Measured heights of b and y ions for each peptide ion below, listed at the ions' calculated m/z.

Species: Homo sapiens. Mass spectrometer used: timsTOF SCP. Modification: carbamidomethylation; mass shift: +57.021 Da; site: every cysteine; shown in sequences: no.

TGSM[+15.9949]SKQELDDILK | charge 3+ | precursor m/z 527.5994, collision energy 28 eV
260.197;724 [y2]
594.827;503 [y10^2]
603.335;747 [y5]
604.759;999 [b11^2]
608.271;907 [b6]
668.345;610 [y11^2]
711.861;183 [y12^2]
716.419;640 [y6]
736.329;724 [b7]
740.372;900 [y13^2]
845.461;595 [y7]
865.372;442 [b8]
1208.510;92 [b11]

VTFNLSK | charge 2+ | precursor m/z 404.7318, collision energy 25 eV
347.229;204 [y3]
461.272;204 [y4]
462.235;253 [b4]
608.340;999 [y5]
709.388;438 [y6]

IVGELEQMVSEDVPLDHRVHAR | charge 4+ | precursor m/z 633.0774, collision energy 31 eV
388.225;877 [y6^2]
399.224;774 [b4]
512.308;380 [b5]
550.807;741 [y9^2]
600.341;999 [y10^2]
657.855;561 [y11^2]
722.376;812 [y12^2]
765.892;419 [y13^2]
769.409;406 [b7]
815.426;612 [y14^2]
880.947;935 [y15^2]
900.450;284 [b8]

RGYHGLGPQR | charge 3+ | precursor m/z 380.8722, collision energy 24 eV
285.672;79 [y5^2]
400.230;850 [y3]
457.252;482 [y4]
514.252;526 [b4]
570.336;762 [y5]
571.274;999 [b5]
627.357;561 [y6]

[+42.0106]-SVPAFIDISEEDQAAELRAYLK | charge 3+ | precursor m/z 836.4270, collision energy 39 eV
229.118;647 [b2]
326.171;506 [b3]
397.208;999 [b4]
544.277;512 [b5]
581.833;721 [y10^2]
639.346;475 [y11^2]
657.361;419 [b6]
763.482;401 [y6]
868.447;808 [y15^2]
892.525;567 [y7]
925.960;598 [y16^2]
963.562;395 [y8]
982.502;579 [y17^2]
1034.599;204 [y9]
1056.036;604 [y18^2]
1091.555;530 [y19^2]
1140.081;697 [y20^2]

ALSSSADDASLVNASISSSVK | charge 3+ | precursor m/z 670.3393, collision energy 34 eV
507.277;244 [y5]
620.361;799 [y6]
707.393;999 [y7]
778.430;411 [y8]
892.473;755 [y9]
991.542;888 [y10]

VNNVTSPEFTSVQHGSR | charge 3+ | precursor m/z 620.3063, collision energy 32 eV
328.162;643 [b3]
456.231;534 [y4]
528.278;616 [b5]
574.278;999 [y10^2]
584.290;705 [y5]
622.805;684 [y11^2]
666.321;841 [y12^2]
683.358;431 [y6]
716.844;759 [y13^2]
766.379;814 [y14^2]
770.390;322 [y7]
823.400;349 [y15^2]
871.438;520 [y8]
1018.506;397 [y9]
1244.602;322 [y11]

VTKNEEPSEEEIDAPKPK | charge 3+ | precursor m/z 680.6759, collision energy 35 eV
201.123;54 [b2]
244.166;148 [y2]
328.192;58 [y6^2]
329.218;32 [b3]
351.177;50 [b6^2]
372.261;71 [y3]
384.734;57 [y7^2]
399.703;63 [b7^2]
443.219;87 [b8^2]
443.261;97 [b4]
449.256;118 [y8^2]
469.313;500 [y4]
507.741;110 [b9^2]
513.777;63 [y9^2]
540.350;348 [y5]
572.262;54 [b10^2]
572.304;141 [b5]
578.298;59 [y10^2]
621.814;74 [y11^2]
636.783;139 [b11^2]
655.377;999 [y6]
670.341;279 [y12^2]
693.325;88 [b12^2]
701.346;417 [b6]
734.862;16 [y13^2]
750.839;62 [b13^2]
768.461;318 [y7]
786.357;73 [b14^2]
798.399;31 [b7]
799.383;113 [y14^2]
834.884;25 [b15^2]
856.405;141 [y15^2]
885.431;79 [b8]
897.504;270 [y8]
898.931;83 [b16^2]
920.452;109 [y16^2]
947.457;45 [b17^2]
970.976;90 [y17^2]
1014.474;68 [b9]
1026.547;114 [y9]
1143.516;47 [b10]
1155.589;47 [y10]
1242.621;31 [y11]
1272.559;12 [b11]
1339.674;31 [y12]
1571.707;40 [b14]
1597.759;6 [y14]

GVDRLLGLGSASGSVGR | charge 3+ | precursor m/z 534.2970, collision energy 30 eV
317.169;426 [y7^2]
331.209;360 [y3]
418.241;447 [y4]
428.225;255 [b4]
441.264;276 [b9^2]
475.262;539 [y5]
541.309;167 [b5]
562.294;999 [y6]
633.331;226 [y7]
654.393;184 [b6]
711.415;727 [b7]
720.363;422 [y8]
722.897;272 [y15^2]
777.385;702 [y9]
824.499;192 [b8]
881.520;305 [b9]
947.490;272 [y11]
968.552;272 [b10]

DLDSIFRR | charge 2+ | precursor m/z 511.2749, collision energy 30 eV
229.118;999 [b2]
344.145;728 [b3]
678.405;757 [y5]
793.432;663 [y6]
847.431;606 [b7]

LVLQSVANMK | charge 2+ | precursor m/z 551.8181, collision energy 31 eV
326.244;378 [b3]
392.196;351 [y3]
454.302;358 [b4]
463.233;500 [y4]
562.302;547 [y5]
649.334;688 [y6]
777.392;999 [y7]
890.476;560 [y8]